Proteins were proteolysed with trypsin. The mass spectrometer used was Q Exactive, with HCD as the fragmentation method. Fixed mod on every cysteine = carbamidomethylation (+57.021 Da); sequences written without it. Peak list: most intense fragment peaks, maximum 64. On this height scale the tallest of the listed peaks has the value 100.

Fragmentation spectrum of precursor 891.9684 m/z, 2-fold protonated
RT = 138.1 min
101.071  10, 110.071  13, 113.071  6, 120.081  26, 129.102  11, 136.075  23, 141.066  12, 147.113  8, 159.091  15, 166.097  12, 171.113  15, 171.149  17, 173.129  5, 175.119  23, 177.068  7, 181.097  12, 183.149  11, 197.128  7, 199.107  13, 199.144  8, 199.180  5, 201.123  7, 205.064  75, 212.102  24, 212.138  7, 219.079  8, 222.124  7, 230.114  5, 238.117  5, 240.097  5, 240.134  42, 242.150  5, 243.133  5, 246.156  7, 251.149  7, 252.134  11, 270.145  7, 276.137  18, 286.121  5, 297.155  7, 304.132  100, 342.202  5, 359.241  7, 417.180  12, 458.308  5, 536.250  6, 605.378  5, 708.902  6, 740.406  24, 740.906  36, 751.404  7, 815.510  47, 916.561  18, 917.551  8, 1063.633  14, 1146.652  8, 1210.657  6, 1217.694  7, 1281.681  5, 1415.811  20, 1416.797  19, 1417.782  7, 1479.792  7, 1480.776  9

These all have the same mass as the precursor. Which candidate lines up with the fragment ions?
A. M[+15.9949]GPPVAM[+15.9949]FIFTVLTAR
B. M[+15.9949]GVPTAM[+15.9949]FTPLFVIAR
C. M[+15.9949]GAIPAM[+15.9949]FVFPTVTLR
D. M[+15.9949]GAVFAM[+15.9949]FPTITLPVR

Answer: B

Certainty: 99%
Assigned peaks: 175.119: y1+, 246.156: y2+, 359.241: y3+, 458.308: y4+, 605.378: y5+, 815.510: y7+, 916.561: y8+, 1063.633: y9+, 1210.657: y10+, 1479.792: y13+, 740.406: y13++, 205.064: b2+, 304.132: b3+, 1217.694: y11-CH4SO+, 1415.811: y13-CH4SO+, 141.066: b2-CH4SO+, 240.134: b3-CH4SO+, 286.121: b3-H2O+, 177.068: a2+, 276.137: a3+, 171.113: internal-PT-CO, 181.097: internal-PT-H2O, 197.128: internal-VP, 199.107: internal-PT, 219.079: internal-AM[+15.9949], 252.134: internal-PTA-H2O, 270.145: internal-PTA, 417.180: internal-PTAM[+15.9949], 120.081: imm(F), 740.906: y13++ M+1